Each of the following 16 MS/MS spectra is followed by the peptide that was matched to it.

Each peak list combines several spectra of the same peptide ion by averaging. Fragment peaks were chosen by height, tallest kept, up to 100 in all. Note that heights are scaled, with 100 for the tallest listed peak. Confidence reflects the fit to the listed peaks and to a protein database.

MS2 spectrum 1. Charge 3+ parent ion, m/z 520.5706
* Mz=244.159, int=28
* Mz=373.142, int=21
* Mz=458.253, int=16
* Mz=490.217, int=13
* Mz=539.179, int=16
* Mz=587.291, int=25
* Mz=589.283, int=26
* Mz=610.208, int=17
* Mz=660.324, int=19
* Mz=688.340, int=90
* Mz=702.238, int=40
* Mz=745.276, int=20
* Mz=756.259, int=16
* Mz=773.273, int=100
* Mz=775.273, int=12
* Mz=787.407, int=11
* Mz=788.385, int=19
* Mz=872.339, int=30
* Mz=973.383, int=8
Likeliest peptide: YGDHNDAVTEVDPK, probability 0.90
Fragment assignments:
244.16	y2
458.25	y4
587.29	y5
688.34	y6
702.24	b6
745.28	a7
773.27	b7
787.41	y7
872.34	b8
973.38	b9

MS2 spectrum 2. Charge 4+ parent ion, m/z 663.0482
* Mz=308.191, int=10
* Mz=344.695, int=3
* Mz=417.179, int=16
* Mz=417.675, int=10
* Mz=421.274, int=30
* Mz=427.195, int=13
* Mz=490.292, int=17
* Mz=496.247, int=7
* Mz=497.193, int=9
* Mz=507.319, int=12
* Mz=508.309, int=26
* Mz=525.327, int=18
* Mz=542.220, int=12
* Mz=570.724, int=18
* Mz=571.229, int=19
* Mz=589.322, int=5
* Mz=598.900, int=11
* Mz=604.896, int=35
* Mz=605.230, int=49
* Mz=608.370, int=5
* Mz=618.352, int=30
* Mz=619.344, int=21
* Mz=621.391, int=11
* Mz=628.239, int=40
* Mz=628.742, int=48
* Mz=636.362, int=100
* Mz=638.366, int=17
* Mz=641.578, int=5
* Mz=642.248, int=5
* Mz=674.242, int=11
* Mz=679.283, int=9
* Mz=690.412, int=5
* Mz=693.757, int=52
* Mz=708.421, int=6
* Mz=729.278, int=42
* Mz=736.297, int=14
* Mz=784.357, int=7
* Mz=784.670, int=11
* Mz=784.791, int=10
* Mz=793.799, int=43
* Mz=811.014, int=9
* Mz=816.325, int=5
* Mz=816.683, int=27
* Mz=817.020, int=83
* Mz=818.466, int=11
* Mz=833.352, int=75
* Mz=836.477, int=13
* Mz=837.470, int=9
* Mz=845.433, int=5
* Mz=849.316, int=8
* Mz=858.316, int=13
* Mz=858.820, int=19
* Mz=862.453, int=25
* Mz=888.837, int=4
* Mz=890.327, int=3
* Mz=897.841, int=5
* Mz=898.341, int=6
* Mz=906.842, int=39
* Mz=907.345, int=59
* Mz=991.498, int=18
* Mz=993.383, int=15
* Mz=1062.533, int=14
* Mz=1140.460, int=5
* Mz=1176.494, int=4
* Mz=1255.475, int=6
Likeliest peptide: TVPPLLSQ[+0.9840]PEEAMDFC[+57.0215]PGHDHDR, probability 0.99
Fragment assignments:
308.19	int PPL
417.18	y7++
417.68	y7++ M+1
421.27	int PPLL
427.20	y3
490.29	b5-H2O
497.19	y8++
508.31	b5
542.22	y4
570.72	y9++
571.23	y9++ M+1
604.90	y15+++
605.23	y15+++ M+1
621.39	b6
628.24	y10++
628.74	y10++ M+1
679.28	y5
690.41	b7-H2O
693.76	y11++
708.42	b7
729.28	y12++
736.30	y6
784.67	y20+++
784.79	y13-H2O++
793.80	y13++
816.33	y7-NH3
817.02	y21+++
833.35	y7
837.47	b8
849.32	y14-H2O++
858.32	y14++
858.82	y14++ M+1
897.84	y15-H2O++
898.34	y15-NH3++
906.84	y15++
907.35	y15++ M+1
993.38	y8
1140.46	y9
1176.49	y20++
1255.48	y10

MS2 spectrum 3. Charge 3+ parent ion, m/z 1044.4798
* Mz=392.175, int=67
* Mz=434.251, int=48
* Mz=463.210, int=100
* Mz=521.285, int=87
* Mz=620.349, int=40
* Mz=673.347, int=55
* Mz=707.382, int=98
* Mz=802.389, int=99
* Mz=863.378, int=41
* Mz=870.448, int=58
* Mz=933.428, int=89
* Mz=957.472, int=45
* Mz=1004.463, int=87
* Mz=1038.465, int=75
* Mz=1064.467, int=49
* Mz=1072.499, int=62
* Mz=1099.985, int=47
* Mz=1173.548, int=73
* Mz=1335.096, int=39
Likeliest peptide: VYEAPLEMAGTESSTGTSFTDSYSVSSLSK, probability 0.90
Fragment assignments:
392.18	b3
434.25	y4
463.21	b4
521.29	y5
620.35	y6
673.35	b6
707.38	y7
802.39	b7
870.45	y8
933.43	b8
957.47	y9
1004.46	b9
1038.47	p-H2O+++
1064.47	y21++
1072.50	y10
1099.99	y22++
1173.55	y11
1335.10	y26++

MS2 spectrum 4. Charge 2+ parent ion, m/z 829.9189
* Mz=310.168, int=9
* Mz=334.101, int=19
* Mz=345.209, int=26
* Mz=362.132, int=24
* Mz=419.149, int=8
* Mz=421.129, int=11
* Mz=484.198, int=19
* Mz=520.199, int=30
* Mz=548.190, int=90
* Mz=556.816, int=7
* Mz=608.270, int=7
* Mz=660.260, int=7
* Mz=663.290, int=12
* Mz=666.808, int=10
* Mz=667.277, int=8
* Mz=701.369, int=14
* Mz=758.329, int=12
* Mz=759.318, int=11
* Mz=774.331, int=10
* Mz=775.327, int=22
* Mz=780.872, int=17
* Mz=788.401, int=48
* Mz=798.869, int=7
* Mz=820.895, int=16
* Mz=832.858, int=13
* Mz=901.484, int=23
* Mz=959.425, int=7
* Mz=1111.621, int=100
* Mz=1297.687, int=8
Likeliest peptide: VDM[+15.9949]GEPILSGADIPTK, probability 0.90
Fragment assignments:
334.10	int M[+15.9949]GE
345.21	y3
362.13	b3
419.15	b4
484.20	b5-CH4SO
520.20	a5
548.19	b5
701.37	y7
758.33	b7
788.40	y8
820.90	p-H2O++
901.48	y9
1111.62	y11
1297.69	y13

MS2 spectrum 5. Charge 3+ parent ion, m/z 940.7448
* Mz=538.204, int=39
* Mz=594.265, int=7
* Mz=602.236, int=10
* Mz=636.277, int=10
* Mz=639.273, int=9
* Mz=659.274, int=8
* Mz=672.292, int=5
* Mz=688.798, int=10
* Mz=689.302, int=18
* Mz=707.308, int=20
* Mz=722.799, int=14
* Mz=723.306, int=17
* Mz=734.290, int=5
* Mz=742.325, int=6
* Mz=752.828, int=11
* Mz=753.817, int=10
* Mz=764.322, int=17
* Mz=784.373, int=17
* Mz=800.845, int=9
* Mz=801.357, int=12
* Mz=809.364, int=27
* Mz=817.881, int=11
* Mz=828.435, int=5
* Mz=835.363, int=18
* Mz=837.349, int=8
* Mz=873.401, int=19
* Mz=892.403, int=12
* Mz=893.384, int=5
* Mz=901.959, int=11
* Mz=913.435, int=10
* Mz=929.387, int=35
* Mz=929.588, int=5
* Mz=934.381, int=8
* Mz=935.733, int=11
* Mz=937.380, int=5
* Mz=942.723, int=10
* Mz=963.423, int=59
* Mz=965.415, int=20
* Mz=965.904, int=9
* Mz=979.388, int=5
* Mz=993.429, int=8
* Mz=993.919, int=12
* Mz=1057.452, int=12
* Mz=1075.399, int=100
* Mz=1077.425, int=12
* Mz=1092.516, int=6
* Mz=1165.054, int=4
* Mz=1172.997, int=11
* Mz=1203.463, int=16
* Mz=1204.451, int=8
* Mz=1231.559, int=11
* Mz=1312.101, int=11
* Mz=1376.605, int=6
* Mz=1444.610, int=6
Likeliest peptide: VYAAAC[+57.0215]AGAGAPC[+57.0215]GVQLQPDEGGGDEDGK, probability 0.90
Fragment assignments:
538.20	y11++
602.24	y12++
636.28	b6
659.27	y7-H2O
689.30	b7-H2O
707.31	b7
722.80	y14++
723.31	y14++ M+1
734.29	y8
764.32	b8
800.85	y16++
801.36	y16++ M+1
835.36	b9
892.40	b10
929.39	y18++
963.42	b11
993.43	y20++
993.92	y20++ M+1
1057.45	y22++
1075.40	y11
1173.00	y24++
1203.46	y12
1204.45	y12 M+1
1376.61	b15
1444.61	y14

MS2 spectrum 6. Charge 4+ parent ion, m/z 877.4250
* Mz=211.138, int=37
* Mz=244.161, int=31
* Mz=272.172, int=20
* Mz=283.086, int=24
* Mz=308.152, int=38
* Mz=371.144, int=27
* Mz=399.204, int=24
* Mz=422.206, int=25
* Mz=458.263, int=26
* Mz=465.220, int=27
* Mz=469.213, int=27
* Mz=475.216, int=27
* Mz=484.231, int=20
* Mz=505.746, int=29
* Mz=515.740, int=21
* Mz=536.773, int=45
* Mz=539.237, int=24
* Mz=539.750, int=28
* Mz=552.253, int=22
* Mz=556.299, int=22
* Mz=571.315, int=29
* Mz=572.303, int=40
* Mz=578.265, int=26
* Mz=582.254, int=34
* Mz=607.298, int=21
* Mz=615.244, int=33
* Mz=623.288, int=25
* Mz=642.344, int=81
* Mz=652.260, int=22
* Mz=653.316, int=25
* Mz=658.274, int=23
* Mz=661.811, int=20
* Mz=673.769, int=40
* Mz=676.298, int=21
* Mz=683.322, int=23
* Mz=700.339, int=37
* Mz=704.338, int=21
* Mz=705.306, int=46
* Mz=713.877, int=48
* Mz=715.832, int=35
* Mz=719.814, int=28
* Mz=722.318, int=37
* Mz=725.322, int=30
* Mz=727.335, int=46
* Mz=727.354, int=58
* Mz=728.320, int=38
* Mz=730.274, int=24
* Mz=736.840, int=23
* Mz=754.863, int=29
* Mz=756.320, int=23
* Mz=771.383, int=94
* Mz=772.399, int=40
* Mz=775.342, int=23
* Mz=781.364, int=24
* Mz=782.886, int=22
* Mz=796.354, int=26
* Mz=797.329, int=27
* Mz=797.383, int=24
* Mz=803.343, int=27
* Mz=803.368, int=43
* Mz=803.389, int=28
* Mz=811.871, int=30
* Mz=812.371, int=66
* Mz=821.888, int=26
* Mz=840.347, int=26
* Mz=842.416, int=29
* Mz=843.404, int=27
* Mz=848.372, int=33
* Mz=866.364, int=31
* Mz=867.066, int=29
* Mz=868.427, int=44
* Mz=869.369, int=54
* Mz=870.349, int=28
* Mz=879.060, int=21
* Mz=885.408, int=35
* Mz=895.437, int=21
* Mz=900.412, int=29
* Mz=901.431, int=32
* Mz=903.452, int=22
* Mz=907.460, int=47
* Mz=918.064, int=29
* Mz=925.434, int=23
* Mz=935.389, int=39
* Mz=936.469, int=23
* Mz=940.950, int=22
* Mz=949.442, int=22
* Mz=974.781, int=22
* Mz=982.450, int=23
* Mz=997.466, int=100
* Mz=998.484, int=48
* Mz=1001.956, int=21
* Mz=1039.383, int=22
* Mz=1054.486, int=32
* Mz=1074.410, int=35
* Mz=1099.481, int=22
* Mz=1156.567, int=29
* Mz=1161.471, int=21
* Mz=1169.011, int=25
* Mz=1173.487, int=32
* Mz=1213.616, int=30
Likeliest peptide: VTEEQIAASAAAAWNPQQPATSQQQEEAPTTPR, probability 0.90
Fragment assignments:
272.17	y2
469.21	int AWNP
505.75	y9-H2O++
571.32	y5
642.34	y6
683.32	b6-NH3
700.34	b6
728.32	y13-NH3++
736.84	y13++
771.38	b7
772.40	b7 M+1
811.87	y15-H2O++
812.37	y15-NH3++
842.42	b8
900.41	y8
982.45	b10-H2O
997.47	y18++
1054.49	y19++
1156.57	y10
1213.62	b13

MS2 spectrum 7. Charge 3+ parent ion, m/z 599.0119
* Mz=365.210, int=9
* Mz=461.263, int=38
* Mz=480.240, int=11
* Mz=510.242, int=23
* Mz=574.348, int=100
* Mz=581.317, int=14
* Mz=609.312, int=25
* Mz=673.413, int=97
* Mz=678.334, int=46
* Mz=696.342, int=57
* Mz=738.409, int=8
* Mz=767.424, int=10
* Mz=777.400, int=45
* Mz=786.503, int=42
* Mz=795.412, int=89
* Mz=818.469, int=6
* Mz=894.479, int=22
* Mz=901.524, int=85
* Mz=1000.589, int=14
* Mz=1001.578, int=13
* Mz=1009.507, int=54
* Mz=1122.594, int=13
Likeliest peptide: VPTPN[+0.9840]VSVVDLVINTVK, probability 0.99
Fragment assignments:
461.26	y4
510.24	b5
574.35	y5
581.32	a6
609.31	b6
673.41	y6
678.33	b7-H2O
696.34	b7
767.42	a8
777.40	b8-H2O
786.50	y7
795.41	b8
894.48	b9
901.52	y8
1000.59	y9
1001.58	y9 M+1
1009.51	b10
1122.59	b11

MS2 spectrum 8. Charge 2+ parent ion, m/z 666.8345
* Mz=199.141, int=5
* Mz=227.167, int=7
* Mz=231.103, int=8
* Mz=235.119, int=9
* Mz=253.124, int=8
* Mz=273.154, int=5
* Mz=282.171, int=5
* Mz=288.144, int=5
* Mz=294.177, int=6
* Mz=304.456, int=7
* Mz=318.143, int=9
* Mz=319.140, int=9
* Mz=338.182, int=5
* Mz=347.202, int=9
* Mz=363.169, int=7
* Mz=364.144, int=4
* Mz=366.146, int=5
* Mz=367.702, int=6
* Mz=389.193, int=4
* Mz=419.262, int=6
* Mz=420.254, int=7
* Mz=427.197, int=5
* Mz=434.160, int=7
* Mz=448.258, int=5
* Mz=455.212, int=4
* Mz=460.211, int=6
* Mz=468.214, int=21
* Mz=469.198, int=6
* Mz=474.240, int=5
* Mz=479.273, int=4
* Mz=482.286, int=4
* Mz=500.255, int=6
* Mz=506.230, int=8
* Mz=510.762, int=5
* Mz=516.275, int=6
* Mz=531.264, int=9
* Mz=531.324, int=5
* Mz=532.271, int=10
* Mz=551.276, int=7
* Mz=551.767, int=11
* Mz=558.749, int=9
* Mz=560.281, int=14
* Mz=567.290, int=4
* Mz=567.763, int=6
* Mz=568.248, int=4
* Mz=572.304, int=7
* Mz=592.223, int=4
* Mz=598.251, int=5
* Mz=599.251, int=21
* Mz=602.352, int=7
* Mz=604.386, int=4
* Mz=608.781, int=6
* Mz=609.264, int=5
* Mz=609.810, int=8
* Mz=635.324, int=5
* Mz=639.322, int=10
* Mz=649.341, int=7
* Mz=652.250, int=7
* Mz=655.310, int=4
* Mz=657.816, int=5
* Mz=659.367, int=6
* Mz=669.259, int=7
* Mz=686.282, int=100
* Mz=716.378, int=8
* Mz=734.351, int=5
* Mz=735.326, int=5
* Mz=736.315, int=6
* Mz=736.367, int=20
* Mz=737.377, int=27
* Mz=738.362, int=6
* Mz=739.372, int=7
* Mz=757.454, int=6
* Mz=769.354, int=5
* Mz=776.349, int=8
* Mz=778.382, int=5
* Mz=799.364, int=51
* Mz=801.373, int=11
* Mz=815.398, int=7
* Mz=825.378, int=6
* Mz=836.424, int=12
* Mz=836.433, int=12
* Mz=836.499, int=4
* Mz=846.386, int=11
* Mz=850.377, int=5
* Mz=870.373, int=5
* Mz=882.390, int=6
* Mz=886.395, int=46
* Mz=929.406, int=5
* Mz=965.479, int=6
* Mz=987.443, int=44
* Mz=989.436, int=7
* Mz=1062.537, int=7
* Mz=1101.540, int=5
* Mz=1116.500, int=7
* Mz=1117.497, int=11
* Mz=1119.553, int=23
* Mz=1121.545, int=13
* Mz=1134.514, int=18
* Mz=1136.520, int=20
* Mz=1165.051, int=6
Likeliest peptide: VVFTSISMSQPH, probability 0.99
Fragment assignments:
199.14	b2
235.12	y2-H2O
253.12	y2
363.17	y3-H2O
389.19	int TSIS
434.16	int SMSQ
468.21	y4
516.28	b5-H2O
558.75	y10-H2O++
567.76	y10++
599.25	y5
608.78	y11-NH3++
657.82	p-H2O++
669.26	y6-NH3
686.28	y6
799.36	y7
886.40	y8
987.44	y9
1116.50	y10-H2O
1134.51	y10

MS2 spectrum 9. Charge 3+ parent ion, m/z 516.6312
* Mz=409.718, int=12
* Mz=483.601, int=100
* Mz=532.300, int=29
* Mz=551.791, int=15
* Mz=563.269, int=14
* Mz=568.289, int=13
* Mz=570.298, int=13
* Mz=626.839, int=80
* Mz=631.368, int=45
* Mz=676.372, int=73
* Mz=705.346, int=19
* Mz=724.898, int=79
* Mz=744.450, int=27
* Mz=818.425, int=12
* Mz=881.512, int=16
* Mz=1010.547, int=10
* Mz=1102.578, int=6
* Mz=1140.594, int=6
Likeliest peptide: VPVLEEHLVGQLSK, probability 0.99
Fragment assignments:
483.60	y13+++
532.30	y5
568.29	int PVLEE
570.30	y10++
626.84	y11++
631.37	y6
676.37	y12++
705.35	int PVLEEH
724.90	y13++
744.45	y7
881.51	y8
1010.55	y9

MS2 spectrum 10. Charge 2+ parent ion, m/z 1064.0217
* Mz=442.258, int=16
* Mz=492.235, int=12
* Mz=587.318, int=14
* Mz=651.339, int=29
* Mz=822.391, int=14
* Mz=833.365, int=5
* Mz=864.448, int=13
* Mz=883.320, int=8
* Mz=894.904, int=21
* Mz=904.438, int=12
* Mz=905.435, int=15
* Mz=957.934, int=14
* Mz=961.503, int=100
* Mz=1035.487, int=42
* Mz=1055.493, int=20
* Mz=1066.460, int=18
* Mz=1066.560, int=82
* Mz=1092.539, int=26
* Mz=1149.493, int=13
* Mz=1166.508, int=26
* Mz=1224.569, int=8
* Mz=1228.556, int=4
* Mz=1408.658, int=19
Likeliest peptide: VLQTYNGQMMPNVDLTFR, probability 0.90
Fragment assignments:
442.26	b4
587.32	b5-H2O
651.34	y5
864.45	y7
904.44	b8
957.93	y16++
961.50	y8
1035.49	b9
1055.49	p-NH3++
1092.54	y9
1149.49	b10-NH3
1166.51	b10
1408.66	y12

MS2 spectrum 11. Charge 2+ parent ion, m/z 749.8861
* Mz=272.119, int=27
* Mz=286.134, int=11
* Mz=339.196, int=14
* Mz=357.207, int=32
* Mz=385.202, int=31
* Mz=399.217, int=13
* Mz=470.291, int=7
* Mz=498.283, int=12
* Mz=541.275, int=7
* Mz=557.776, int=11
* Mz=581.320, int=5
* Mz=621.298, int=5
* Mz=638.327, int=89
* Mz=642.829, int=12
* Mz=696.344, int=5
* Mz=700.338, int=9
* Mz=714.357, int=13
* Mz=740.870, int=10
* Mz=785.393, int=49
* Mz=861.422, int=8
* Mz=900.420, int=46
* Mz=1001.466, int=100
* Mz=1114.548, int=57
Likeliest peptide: VDGIITDFPGTAHR, probability 0.99
Fragment assignments:
272.12	b3
286.13	int DGI
357.21	a4
385.20	b4
399.22	int DGII
470.29	a5
498.28	b5
541.28	y5
557.78	y10++
581.32	b6-H2O
621.30	y6-NH3
638.33	y6
642.83	y12++
696.34	b7-H2O
700.34	y13++
714.36	b7
740.87	p-H2O++
785.39	y7
861.42	b8
900.42	y8
1001.47	y9
1114.55	y10

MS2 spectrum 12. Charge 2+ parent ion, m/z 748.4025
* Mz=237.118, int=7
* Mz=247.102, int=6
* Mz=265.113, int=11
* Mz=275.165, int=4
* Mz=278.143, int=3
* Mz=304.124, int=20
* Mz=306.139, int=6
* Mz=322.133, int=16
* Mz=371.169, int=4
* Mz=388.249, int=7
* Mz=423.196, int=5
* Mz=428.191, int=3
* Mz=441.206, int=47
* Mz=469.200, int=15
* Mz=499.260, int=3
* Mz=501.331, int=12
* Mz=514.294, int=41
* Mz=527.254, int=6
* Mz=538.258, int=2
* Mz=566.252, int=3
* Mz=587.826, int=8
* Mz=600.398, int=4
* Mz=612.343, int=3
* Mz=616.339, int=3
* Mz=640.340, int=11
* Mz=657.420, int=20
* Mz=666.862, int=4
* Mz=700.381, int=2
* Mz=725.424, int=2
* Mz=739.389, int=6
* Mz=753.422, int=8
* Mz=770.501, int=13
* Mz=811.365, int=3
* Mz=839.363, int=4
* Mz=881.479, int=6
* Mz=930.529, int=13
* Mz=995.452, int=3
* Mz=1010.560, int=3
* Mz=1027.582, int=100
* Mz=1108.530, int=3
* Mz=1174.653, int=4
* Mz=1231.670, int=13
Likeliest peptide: YTGFPC[+57.0215]LGVLLQK, probability 0.99
Fragment assignments:
237.12	a2
247.10	b2-H2O
265.11	b2
275.17	y2
304.12	b3-H2O
306.14	int TGF
322.13	b3
371.17	int PC[+57.0215]L
388.25	y3
428.19	int PC[+57.0215]LG
441.21	a4
469.20	b4
501.33	y4
514.29	y9++
527.25	int PC[+57.0215]LGV
538.26	a5
566.25	b5
587.83	y10++
600.40	y5
616.34	y11++
640.34	int PC[+57.0215]LGVL
657.42	y6
666.86	y12++
739.39	p-H2O++
770.50	y7
811.37	a7
839.36	b7
930.53	y8
995.45	b9
1010.56	y9-NH3
1027.58	y9
1108.53	b10
1174.65	y10
1231.67	y11

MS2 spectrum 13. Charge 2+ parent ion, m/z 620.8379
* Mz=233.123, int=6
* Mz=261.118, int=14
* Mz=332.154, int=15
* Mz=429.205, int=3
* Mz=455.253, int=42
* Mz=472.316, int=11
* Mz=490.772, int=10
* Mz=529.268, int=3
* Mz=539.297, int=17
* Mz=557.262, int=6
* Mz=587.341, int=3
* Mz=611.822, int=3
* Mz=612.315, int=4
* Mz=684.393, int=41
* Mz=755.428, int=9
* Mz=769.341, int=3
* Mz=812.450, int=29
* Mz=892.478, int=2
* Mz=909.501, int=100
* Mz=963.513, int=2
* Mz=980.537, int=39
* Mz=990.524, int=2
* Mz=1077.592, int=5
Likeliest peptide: YPAPGAPDLALR, probability 0.99
Fragment assignments:
233.12	a2
261.12	b2
332.15	b3
429.21	b4
455.25	y9++
472.32	y4
490.77	y10++
529.27	a6
539.30	y11++
557.26	b6
587.34	y5
611.82	p-H2O++
612.32	p-NH3++
684.39	y6
755.43	y7
769.34	b8
812.45	y8
892.48	y9-NH3
909.50	y9
963.51	y10-NH3
980.54	y10
1077.59	y11

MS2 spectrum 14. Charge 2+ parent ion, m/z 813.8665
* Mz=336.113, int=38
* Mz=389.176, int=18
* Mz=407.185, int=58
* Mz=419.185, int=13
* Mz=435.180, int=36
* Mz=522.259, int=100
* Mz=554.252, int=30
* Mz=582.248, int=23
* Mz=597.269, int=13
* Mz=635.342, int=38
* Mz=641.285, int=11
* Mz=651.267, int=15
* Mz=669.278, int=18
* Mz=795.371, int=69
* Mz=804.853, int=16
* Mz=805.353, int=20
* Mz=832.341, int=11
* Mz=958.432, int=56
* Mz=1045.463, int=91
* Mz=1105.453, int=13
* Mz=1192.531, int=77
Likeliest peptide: YN[+0.9840]GVFSYC[+57.0215]LPSYR, probability 0.99
Fragment assignments:
336.11	b3
407.19	a4
419.19	int N[+0.9840]GVF
435.18	b4
522.26	y4
554.25	a5
582.25	b5
635.34	y5
641.29	a6
651.27	b6-H2O
669.28	b6
795.37	y6
804.85	p-H2O++
805.35	p-H2O++ M+1
832.34	b7
958.43	y7
1045.46	y8
1105.45	b9
1192.53	y9

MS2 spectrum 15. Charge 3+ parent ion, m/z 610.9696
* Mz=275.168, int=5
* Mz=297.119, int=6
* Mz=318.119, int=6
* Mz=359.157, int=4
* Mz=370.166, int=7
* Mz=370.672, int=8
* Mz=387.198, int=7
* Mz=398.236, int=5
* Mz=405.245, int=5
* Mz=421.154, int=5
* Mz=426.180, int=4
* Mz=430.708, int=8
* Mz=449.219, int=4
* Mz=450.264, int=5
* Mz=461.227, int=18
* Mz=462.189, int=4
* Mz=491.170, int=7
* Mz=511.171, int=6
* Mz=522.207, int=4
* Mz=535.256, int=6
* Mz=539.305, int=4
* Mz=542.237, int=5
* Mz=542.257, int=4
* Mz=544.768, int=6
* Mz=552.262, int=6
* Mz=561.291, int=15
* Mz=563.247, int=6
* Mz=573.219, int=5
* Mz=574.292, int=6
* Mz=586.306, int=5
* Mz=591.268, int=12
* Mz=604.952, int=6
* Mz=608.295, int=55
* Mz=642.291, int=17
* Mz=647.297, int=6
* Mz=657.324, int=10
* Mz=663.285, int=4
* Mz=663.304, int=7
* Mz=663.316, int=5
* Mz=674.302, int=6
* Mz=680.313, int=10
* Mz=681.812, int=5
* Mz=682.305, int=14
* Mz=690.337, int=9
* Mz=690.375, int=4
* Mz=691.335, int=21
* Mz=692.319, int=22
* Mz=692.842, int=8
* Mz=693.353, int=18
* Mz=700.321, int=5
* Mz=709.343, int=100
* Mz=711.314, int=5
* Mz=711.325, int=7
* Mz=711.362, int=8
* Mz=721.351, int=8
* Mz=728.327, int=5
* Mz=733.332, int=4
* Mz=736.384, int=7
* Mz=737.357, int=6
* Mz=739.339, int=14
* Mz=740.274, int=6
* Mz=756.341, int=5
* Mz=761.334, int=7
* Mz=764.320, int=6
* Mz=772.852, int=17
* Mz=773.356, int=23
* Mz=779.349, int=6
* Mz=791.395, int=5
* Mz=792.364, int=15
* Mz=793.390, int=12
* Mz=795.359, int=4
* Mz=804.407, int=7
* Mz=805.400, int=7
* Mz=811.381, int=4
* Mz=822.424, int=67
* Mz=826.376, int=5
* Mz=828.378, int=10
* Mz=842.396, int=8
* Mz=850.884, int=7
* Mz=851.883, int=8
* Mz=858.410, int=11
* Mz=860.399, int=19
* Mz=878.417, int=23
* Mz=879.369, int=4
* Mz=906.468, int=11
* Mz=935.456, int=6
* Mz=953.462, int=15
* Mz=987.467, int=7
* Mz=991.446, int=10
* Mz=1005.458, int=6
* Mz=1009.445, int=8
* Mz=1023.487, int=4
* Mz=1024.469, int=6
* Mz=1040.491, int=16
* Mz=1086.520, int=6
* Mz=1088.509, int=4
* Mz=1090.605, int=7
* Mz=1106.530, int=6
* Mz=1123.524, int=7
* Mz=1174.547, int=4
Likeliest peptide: VGLYQETSMLTFEGQK, probability 0.99
Fragment assignments:
275.17	y2
359.16	int QET
461.23	y4
462.19	int FEGQ
522.21	int YQET
561.29	b5
591.27	y5-NH3
604.95	p-H2O+++
608.30	y5
690.34	b6
691.34	y6-H2O
692.32	y6-NH3
709.34	y6
772.85	y13-NH3++
773.36	y13-NH3++ M+1
791.40	b7
804.41	y7-H2O
805.40	y7-NH3
822.42	y7
860.40	b8-H2O
878.42	b8
935.46	y8-H2O
953.46	y8
991.45	b9-H2O
1009.45	b9
1040.49	y9
1123.52	y10-H2O

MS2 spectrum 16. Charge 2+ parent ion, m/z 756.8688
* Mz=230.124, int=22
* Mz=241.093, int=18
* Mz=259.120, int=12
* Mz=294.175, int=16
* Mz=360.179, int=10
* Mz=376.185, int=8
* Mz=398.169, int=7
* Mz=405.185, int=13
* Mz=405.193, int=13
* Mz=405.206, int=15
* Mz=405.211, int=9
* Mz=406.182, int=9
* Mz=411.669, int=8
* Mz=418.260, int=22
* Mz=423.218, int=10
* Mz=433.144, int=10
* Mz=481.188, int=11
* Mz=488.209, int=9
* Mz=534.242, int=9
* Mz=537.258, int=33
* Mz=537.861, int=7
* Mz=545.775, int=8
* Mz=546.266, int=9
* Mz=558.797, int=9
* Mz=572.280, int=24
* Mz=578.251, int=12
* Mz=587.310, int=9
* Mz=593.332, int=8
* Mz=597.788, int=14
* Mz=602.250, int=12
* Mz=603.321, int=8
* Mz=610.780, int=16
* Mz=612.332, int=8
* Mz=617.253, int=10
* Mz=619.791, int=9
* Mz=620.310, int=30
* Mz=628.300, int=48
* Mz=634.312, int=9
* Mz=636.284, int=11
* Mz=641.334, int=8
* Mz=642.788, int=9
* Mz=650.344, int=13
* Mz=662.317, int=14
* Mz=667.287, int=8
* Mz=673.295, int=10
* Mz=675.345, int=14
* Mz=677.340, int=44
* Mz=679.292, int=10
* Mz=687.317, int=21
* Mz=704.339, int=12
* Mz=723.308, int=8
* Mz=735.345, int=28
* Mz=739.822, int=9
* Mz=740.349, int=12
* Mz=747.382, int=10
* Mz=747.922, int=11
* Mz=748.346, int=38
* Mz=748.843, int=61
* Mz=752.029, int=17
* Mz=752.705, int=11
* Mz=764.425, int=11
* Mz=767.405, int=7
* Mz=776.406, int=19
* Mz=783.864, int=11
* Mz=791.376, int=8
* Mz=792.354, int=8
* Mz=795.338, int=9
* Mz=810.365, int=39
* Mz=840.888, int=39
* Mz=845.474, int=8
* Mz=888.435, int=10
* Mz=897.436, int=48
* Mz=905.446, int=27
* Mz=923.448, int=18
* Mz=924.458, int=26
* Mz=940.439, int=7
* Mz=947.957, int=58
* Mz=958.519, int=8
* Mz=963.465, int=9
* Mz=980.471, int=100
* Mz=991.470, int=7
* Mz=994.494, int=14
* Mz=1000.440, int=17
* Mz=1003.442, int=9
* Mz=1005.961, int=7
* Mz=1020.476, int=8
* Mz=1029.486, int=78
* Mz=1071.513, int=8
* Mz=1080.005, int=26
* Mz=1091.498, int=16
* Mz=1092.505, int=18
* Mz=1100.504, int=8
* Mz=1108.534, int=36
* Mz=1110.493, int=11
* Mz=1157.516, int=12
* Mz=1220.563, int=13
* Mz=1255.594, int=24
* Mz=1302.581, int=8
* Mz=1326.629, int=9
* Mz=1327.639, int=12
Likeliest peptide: WAFQGLC[+57.0215]INEFK, probability 0.99
Fragment assignments:
230.12	a2
294.18	y2
405.19	b3
405.21	y3-H2O
423.22	y3
537.26	y4
619.79	y10-NH3++
628.30	y10++
650.34	y5
748.35	p-NH3++
748.84	p-NH3++ M+1
792.35	y6-H2O
810.37	y6
905.45	y7-H2O
923.45	y7
980.47	y8
1091.50	y9-NH3
1092.51	y9-NH3 M+1
1108.53	y9
1255.59	y10
1326.63	y11
1327.64	y11 M+1

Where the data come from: In terms of species, the sample is from Zea mays. Fragmented by CID.